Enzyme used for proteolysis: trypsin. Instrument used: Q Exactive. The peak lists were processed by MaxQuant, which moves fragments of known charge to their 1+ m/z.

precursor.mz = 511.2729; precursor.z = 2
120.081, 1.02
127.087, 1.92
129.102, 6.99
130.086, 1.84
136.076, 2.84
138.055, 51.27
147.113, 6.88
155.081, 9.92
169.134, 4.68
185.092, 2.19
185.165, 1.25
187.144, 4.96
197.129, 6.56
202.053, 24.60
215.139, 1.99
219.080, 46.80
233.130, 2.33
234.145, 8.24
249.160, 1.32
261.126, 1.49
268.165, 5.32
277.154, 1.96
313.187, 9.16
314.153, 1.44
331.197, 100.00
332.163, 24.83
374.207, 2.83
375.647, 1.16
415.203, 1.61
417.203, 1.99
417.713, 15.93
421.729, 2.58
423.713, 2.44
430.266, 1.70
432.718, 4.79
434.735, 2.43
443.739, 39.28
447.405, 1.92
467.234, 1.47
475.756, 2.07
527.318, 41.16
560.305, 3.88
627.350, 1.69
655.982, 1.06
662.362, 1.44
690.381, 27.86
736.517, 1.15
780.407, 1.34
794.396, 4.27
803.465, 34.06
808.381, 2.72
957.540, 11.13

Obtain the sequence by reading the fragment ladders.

Precursor (2+) at m/z 511.2729: neutral mass 1020.531 Da.

y fragments, read from the C-terminus, starting with one water and one proton (19.018):
y1 147.113: +128.095 = K
y2 234.145: +87.032 = S
y3 331.197: +97.052 = P
y4 430.266: +99.069 = V
y5 527.318: +97.052 = P
y6 690.381: +163.063 = Y
y7 803.465: +113.084 = L/I
From the final y ion to the full peptide (MH+): 218.07 = possibly A + M(+15.99), or M + S (order not shown)

The b series goes from the N-terminus, and its starting value is a proton (1.007):
b2 219.080: +218.073 = possibly A + M(+15.99), or M + S (order not shown)
b3 332.163: +113.083 = L/I

What the steps support is {218.073}LYPVPSK; they leave the rest open. Read L as L or I.

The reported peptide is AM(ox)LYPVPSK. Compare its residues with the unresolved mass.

- AM(ox): calculated 218.073, observed 218.073
Total: 1020.531 Da calculated, 1020.531 Da from the precursor.

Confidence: 99%
Annotation:
147.113: y1
234.145: y2
331.197: y3
430.266: y4
527.318: y5
690.381: y6
803.465: y7
475.756: y8++
219.080: b2
332.163: b3
129.102: y1-H2O
130.086: y1-NH3
313.187: y3-H2O
155.081: b2-CH4SO
268.165: b3-CH4SO
314.153: b3-H2O
627.350: b6-CH4SO
169.134: internal PV-CO
185.092: internal PS
197.129: internal PV
233.130: internal M(ox)L-CO
249.160: internal LY-CO
261.126: internal M(ox)L
277.154: internal LY
374.207: internal LYP
136.076: immonium Y